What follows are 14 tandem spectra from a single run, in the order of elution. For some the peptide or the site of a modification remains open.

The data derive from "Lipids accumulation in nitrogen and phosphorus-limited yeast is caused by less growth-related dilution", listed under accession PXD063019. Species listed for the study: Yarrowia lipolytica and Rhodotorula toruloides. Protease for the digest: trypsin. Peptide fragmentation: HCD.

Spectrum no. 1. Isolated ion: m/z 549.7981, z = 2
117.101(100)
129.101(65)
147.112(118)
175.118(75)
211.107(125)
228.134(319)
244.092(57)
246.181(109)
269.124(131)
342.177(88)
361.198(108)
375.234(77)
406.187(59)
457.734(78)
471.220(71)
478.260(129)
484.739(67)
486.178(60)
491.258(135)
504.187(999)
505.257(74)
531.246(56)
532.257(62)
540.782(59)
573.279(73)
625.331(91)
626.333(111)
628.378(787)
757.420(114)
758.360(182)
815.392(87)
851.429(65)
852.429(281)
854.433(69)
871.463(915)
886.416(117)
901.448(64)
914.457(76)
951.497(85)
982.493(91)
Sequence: VQNEPGVLSR
Match confidence: 0.99
Close rivals: none
Termini: one end was not made by the enzyme
Marked peaks: y1 = 175.118, b2-NH3 = 211.107, b2 = 228.134, internal NE = 244.092, b3 = 342.177, y3 = 375.234, b4 = 471.220, y9-H2O^2 = 491.258, y6 = 628.378, y7 = 757.420, y8-NH3 = 854.433, y8 = 871.463, y9-NH3 = 982.493

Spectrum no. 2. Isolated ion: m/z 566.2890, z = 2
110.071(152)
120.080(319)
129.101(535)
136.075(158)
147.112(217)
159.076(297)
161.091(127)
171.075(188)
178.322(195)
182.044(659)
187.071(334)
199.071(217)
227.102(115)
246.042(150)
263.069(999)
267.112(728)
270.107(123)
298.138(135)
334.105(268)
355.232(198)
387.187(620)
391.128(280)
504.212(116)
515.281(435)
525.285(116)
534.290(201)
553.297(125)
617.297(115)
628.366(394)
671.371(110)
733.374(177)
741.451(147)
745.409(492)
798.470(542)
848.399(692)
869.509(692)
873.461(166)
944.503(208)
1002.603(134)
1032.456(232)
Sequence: DM[+15.9949]AGLLKPEAA
Match confidence: 0.99
Close rivals: none
Termini: one end was not made by the enzyme
Marked peaks: y2 = 161.091, b2-CH4SO = 199.071, b2 = 263.069, b3-CH4SO = 270.107, internal PEA = 298.138, b3 = 334.105, internal AGLL = 355.232, y4 = 387.187, b4 = 391.128, b5 = 504.212, y5 = 515.281, prec-CH4SO^2 = 534.290, b6-CH4SO = 553.297, b6 = 617.297, y6 = 628.366, y7 = 741.451, y8 = 798.470, y9 = 869.509

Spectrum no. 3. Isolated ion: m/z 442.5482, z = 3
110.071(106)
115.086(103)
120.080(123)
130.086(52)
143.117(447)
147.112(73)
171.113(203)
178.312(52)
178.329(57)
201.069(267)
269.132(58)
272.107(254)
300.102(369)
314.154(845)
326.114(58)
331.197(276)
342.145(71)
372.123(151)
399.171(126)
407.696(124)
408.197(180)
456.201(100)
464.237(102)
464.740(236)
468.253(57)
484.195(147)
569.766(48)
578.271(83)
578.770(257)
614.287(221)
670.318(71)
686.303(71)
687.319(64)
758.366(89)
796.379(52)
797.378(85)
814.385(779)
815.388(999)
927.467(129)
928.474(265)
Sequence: VAC[+125.0477]IGAW[+31.9898]HPSK
Match confidence: 0.85
Close rivals: none
Marked peaks: imm H = 110.071, y1-NH3 = 130.086, a2 = 143.117, y1 = 147.112, b2 = 171.113, y3 = 331.197, b3 = 399.171, y7^2 = 407.696, y8^2 = 464.237, y4 = 468.253, internal GAW[+31.9898]H = 484.195, y9^2 = 578.271, y7-H2O = 796.379, y7 = 814.385, y8 = 927.467

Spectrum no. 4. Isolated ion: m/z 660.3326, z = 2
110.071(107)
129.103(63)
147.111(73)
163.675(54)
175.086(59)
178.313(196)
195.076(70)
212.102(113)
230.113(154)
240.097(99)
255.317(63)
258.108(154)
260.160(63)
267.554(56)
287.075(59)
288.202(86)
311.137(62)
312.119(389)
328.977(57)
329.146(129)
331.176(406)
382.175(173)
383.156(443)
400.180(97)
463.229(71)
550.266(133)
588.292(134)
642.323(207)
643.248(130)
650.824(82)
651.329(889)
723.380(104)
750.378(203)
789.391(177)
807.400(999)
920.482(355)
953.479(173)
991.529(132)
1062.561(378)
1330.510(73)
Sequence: QEAAIGSLSGGW[+15.9949]K
Match confidence: 0.75
Close rivals: none
Marked peaks: y1-H2O = 129.103, y1 = 147.111, a2 = 230.113, b2-H2O = 240.097, b2 = 258.108, b3-H2O = 311.137, b3-NH3 = 312.119, b3 = 329.146, y2-H2O = 331.176, b4-H2O = 382.175, b4-NH3 = 383.156, b4 = 400.180, y4 = 463.229, y5 = 550.266, prec-H2O^2 = 651.329, y7 = 750.378, y8-H2O = 789.391, y8 = 807.400, y9 = 920.482, b11-H2O = 953.479, y10 = 991.529, y11 = 1062.561

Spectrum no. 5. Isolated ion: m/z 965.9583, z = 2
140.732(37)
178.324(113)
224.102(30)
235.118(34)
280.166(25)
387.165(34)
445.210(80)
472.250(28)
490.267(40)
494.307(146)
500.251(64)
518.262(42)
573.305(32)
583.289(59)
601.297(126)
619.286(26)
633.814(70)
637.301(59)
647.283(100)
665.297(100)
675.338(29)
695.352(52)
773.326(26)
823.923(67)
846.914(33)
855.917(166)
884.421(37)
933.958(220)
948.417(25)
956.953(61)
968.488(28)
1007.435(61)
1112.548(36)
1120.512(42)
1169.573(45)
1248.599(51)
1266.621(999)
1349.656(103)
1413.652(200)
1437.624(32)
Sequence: YGPSLM[+15.9949]PGGSNAAW[+31.9898]PHIK
Match confidence: 0.40
Close rivals: none
Marked peaks: internal PH = 235.118, b4-H2O = 387.165, internal PSLM[+15.9949] = 445.210, a5 = 490.267, y4 = 494.307, b5-H2O = 500.251, b5 = 518.262, b6-CH4SO = 601.297, y12^2 = 633.814, a6 = 637.301, b6-H2O = 647.283, b6 = 665.297, y5-NH3 = 695.352, y16-CH4SO^2 = 823.923, y16-H2O^2 = 846.914, y16^2 = 855.917, y17^2 = 884.421, prec-CH4SO^2 = 933.958, prec-H2O^2 = 956.953, y8 = 968.488, y10 = 1112.548, y11 = 1169.573, y12-H2O = 1248.599, y12 = 1266.621, y13-CH4SO = 1349.656, y13 = 1413.652, b14 = 1437.624

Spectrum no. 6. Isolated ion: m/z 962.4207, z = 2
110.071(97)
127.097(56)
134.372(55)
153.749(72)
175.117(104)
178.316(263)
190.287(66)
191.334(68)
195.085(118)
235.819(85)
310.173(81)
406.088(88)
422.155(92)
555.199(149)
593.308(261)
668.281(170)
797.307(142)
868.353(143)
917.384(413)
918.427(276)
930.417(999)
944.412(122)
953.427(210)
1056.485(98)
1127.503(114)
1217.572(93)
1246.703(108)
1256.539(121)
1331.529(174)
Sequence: HGDNMIEATTNM[+15.9949]PWYK
Match confidence: 0.90
Close rivals: none
Termini: one end was not made by the enzyme
Marked peaks: imm H = 110.071, b2 = 195.085, y2 = 310.173, b5 = 555.199, y4 = 593.308, b6 = 668.281, b7 = 797.307, b8 = 868.353, prec-CH4SO^2 = 930.417, prec-H2O^2 = 953.427, y8 = 1056.485, y9 = 1127.503, y10 = 1256.539, b12 = 1331.529

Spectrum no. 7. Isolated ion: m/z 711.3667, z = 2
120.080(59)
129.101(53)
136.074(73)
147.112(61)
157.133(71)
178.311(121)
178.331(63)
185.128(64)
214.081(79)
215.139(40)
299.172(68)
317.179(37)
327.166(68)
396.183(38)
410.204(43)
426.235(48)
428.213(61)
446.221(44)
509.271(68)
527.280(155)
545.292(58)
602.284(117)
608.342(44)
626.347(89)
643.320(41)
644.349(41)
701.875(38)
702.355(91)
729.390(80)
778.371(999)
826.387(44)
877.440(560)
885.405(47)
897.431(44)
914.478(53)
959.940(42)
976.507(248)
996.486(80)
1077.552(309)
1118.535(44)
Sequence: GSSLTVVPFN[+0.9840]QGSK
Match confidence: 0.50
Close rivals: GSSLTVVPFNQ[+0.9840]GSK [0.35]
Marked peaks, taking the likeliest candidate: imm F = 120.080, y1-H2O = 129.101, y1 = 147.112, b3-H2O = 214.081, internal LT = 215.139, b4-H2O = 327.166, b5-H2O = 428.213, b5 = 446.221, b6-H2O = 527.280, b6 = 545.292, b7-H2O = 626.347, b7 = 644.349, prec-H2O^2 = 702.355, y7 = 778.371, y8 = 877.440, y9 = 976.507, y10 = 1077.552

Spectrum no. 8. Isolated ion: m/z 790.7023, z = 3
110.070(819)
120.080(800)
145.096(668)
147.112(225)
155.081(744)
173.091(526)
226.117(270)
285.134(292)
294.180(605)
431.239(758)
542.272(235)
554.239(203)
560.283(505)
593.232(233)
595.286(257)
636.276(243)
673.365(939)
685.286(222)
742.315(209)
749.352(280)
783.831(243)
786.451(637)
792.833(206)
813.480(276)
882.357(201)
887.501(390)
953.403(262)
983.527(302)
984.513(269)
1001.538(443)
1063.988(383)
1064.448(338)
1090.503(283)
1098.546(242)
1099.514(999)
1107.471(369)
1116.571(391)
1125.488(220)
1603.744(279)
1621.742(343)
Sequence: ATAGDT[-18.0106]HLGGEDFDNTLLEHFK
Match confidence: 0.45
Close rivals: ATAGD[-18.0106]THLGGEDFDNTLLEHFK [0.35]
Marked peaks, taking the likeliest candidate: imm H = 110.070, imm F = 120.080, a2 = 145.096, y1 = 147.112, b2-H2O = 155.081, b2 = 173.091, b3-H2O = 226.117, internal HF = 285.134, y2 = 294.180, y3 = 431.239, y4-H2O = 542.272, b12^2 = 554.239, y4 = 560.283, b7 = 636.276, y5 = 673.365, b14^2 = 685.286, b15^2 = 742.315, b8 = 749.352, b16-H2O^2 = 783.831, y6 = 786.451, b16^2 = 792.833, y7 = 887.501, y8-H2O = 983.527, y8-NH3 = 984.513, y8 = 1001.538, y19^2 = 1063.988, y20-H2O^2 = 1090.503, y9-H2O = 1098.546, y20^2 = 1099.514, b12 = 1107.471, y9 = 1116.571, y14-H2O = 1603.744, y14 = 1621.742

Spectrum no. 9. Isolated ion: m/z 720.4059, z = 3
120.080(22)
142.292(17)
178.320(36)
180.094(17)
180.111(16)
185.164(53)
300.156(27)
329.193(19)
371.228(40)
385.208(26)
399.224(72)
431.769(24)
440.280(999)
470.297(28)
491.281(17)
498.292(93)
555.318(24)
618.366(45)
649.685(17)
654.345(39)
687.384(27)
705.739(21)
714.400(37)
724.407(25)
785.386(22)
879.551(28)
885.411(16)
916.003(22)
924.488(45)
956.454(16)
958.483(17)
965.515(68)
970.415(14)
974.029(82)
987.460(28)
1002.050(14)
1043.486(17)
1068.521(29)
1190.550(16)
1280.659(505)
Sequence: VIGATNRPDQIDPALLRPGR
Match confidence: 0.90
Close rivals: none
Termini: one end was not made by the enzyme
Marked peaks: a2 = 185.164, y3 = 329.193, y8-NH3^2 = 431.769, y8^2 = 440.280, y11^2 = 618.366, y18^3 = 649.685, y19^3 = 687.384, prec-H2O^3 = 714.400, y13^2 = 724.407, y8 = 879.551, b9 = 924.488, y18-NH3^2 = 965.515, y18^2 = 974.029, b12 = 1280.659

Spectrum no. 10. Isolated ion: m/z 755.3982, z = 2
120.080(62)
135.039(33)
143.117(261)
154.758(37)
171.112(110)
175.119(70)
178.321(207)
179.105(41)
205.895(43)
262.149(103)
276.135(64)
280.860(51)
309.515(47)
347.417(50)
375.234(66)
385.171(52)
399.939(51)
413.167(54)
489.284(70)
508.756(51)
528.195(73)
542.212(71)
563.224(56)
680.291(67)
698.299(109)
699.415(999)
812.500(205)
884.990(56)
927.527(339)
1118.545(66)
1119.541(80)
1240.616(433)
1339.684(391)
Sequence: GIVD[-18.0106]SEDLPLNISR
Match confidence: 0.35
Close rivals: GIVDS[-18.0106]EDLPLNISR [0.30]; GIVDSE[-18.0106]DLPLNISR [0.20]
Marked peaks, taking the likeliest candidate: a2 = 143.117, b2 = 171.112, y1 = 175.119, y2 = 262.149, y3 = 375.234, internal VD[-18.0106]SE = 413.167, y4 = 489.284, b7-H2O = 680.291, b7 = 698.299, y6 = 699.415, y7 = 812.500, y8 = 927.527, b11-NH3 = 1118.545, b11-NH3 13C = 1119.541, y11 = 1240.616, y12 = 1339.684

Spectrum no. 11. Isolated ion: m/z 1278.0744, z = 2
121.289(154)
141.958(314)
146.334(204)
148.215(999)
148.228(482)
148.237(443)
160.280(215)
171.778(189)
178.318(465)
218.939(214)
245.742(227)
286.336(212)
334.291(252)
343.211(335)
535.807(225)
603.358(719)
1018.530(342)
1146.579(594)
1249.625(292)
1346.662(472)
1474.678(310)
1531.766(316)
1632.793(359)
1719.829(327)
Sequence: EWNFDGSSTGQAEGANSDVFLRPA
Match confidence: 0.90
Close rivals: none
Termini: one end was not made by the enzyme
Marked peaks: y3 = 343.211, y5 = 603.358, y9 = 1018.530, y11 = 1146.579, y13 = 1346.662, y15 = 1531.766, y16 = 1632.793, y17 = 1719.829

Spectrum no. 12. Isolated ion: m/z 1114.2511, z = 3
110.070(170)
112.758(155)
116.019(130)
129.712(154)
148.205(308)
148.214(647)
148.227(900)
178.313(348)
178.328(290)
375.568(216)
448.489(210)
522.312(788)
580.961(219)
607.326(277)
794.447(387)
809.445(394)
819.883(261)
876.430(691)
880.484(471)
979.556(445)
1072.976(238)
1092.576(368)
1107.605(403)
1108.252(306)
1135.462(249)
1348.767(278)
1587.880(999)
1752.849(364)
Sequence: LQVEHPTTEM[+15.9949]VSGVNLPAAQLQVAMGVPLHR picked at isotope +2
Match confidence: 0.85
Close rivals: none
Marked peaks: imm H = 110.070, y4 = 522.312, b5 = 607.326, y15^2 = 794.447, y7 = 809.445, b15^2 = 819.883, b16^2 = 876.430, y8 = 880.484, y9 = 979.556, y10 = 1107.605, y12 = 1348.767, y15 = 1587.880

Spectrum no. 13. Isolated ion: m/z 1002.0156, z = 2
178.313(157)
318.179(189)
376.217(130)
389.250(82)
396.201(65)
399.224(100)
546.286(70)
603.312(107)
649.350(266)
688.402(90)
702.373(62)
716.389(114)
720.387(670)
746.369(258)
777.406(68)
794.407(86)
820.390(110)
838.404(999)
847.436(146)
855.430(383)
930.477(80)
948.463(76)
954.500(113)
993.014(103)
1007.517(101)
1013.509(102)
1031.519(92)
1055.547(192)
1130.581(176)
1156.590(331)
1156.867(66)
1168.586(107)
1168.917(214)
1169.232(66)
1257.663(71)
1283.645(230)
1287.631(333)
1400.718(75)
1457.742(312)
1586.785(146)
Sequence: FGIVEGLMT[-18.0106]TVH[+15.9949]ATTATQK
Match confidence: 0.40
Close rivals: none
Marked peaks: b3 = 318.179, y3 = 376.217, internal GIVE = 399.224, b5 = 546.286, b6 = 603.312, y6 = 649.350, a7 = 688.402, y7-H2O = 702.373, b7 = 716.389, y7 = 720.387, b8 = 847.436, y8-H2O = 855.430, b9 = 930.477, y9-H2O = 954.500, prec-H2O^2 = 993.014, b10-H2O = 1013.509, b10 = 1031.519, y10-H2O = 1055.547, b11 = 1130.581, y11 = 1156.590, b12 = 1283.645, y12 = 1287.631, y13 = 1400.718, y14 = 1457.742, y15 = 1586.785

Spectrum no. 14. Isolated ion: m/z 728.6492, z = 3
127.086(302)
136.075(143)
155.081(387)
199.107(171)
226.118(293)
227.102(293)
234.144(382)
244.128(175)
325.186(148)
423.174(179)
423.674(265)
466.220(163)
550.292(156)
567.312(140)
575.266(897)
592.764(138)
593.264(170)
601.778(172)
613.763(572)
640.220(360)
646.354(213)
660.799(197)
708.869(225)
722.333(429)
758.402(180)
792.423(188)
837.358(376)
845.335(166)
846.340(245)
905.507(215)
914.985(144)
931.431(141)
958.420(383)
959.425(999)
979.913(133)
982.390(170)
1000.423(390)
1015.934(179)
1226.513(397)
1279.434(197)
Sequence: GPAPLNLEIPEYDFPEDSK and an iron(III) ion in place of three protons (+52.911 Da), position not fixed by the fragments
Match confidence: 0.90
Close rivals: none
Marked peaks: a2 = 127.086, imm Y = 136.075, b2 = 155.081, internal PE-CO = 199.107, b3 = 226.118, internal PE = 227.102, y2 = 234.144, internal PLN = 325.186, b6 = 550.292, y5 = 575.266, y10^2 = 613.763, b7-NH3 = 646.354, y6 = 722.333, y7 = 837.358, b8 = 845.335, b9 = 958.420, y16^2 = 979.913, y8 = 1000.423, y10 = 1226.513